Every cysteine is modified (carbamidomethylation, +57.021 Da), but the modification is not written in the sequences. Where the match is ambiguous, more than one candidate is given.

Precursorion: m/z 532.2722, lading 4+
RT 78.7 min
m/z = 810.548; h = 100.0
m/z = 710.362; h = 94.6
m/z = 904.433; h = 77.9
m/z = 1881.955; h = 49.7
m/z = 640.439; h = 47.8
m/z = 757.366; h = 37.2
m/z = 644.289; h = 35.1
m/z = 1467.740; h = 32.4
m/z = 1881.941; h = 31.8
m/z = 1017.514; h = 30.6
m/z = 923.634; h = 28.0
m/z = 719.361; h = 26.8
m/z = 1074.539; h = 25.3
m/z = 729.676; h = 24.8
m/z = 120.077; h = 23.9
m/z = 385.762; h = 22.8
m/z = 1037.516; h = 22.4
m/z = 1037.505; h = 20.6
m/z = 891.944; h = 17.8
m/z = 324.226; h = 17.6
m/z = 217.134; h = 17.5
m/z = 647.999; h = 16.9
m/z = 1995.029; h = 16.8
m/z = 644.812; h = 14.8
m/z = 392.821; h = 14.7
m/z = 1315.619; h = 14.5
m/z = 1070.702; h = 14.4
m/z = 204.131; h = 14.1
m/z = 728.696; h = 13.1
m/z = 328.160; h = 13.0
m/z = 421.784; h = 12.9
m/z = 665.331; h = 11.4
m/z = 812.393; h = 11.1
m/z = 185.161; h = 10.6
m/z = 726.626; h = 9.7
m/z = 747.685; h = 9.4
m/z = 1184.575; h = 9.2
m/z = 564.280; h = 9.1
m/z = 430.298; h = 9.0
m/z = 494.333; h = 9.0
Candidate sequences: unassigned
Observed mass: 2125.060 Da

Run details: Sample organism: Cuniculiplasma divulgatum. Digestion enzyme: trypsin.